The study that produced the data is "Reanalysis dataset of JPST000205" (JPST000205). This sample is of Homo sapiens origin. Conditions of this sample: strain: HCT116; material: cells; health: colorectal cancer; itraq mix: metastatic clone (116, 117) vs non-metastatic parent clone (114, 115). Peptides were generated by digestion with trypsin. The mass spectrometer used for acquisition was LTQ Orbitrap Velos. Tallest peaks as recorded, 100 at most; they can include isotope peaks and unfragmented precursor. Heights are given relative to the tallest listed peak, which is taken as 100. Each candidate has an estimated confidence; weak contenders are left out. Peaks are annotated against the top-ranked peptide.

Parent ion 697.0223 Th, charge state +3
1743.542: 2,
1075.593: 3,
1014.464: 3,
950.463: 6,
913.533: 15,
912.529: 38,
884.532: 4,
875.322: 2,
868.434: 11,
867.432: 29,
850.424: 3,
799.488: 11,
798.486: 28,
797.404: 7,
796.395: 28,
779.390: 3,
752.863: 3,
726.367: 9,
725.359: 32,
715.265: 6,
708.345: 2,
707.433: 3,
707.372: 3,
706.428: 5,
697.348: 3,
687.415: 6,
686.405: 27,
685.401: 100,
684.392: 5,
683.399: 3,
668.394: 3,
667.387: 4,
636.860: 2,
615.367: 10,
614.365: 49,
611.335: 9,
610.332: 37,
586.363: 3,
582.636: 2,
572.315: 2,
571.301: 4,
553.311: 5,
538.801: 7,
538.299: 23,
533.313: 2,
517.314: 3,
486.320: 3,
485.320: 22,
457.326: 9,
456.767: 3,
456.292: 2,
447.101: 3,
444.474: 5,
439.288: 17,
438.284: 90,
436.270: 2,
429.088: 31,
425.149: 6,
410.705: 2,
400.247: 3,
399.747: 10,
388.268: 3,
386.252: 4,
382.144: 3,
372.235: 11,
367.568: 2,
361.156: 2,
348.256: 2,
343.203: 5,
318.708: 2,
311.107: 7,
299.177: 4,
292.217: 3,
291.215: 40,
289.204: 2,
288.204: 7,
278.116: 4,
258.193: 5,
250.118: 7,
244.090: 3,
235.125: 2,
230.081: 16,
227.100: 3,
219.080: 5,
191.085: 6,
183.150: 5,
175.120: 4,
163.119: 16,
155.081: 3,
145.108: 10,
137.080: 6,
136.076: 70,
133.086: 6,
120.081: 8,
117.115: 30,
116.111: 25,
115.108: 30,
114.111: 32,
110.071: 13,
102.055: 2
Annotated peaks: 291.22: y1 +K[iTRAQ4plex], 438.28: y2 +F, 553.31: y3 +D, 610.33: y4 +G, 725.36: y5 +D, 796.40: y6 +A, 867.43: y7 +A, 1014.46: y8 +M[Oxidation], 258.19: b1 +[iTRAQ4plex]-L, 372.24: b2 +N, 485.32: b3 +L, 614.37: b4 +E, 685.40: b5 +A, 798.49: b6 +I, 912.53: b7 +N, 1075.59: b8 +Y, 667.39: b5-H2O, 457.33: a3, 884.53: a7, 191.09: int(M[Oxidation]A-CO), 219.08: int(M[Oxidation]A), 250.12: int(NY-CO), 278.12: int(NY), 311.11: int(YM[Oxidation]), 382.14: int(YM[Oxidation]A), 425.15: int(NYM[Oxidation]), 102.06: immonium E, 120.08: immonium F, 136.08: immonium Y, 145.11: tag ion, 114.11: tag reporter, 115.11: tag reporter, 116.11: tag reporter, 117.12: tag reporter, 137.08: immonium Y isotope, 292.22: y1 isotope, 439.29: y2 isotope, 486.32: b3 isotope, 611.34: y4 isotope, 615.37: b4 isotope, 668.39: b5-H2O isotope, 686.41: b5 isotope, 687.42: b5 2nd isotope, 726.37: y5 isotope, 797.40: y6 isotope, 799.49: b6 isotope, 868.43: y7 isotope, 913.53: b7 isotope
Candidate peptides:
* [iTRAQ4plex]-LNLEAINYM[Oxidation]AADGDFK[iTRAQ4plex] - 99%
PTMs: an iTRAQ 4-plex tag on the N-terminus, oxidation on M9 and an iTRAQ 4-plex tag on K16; Bond coverage: 15 of 15; Protein's organism: Homo sapiens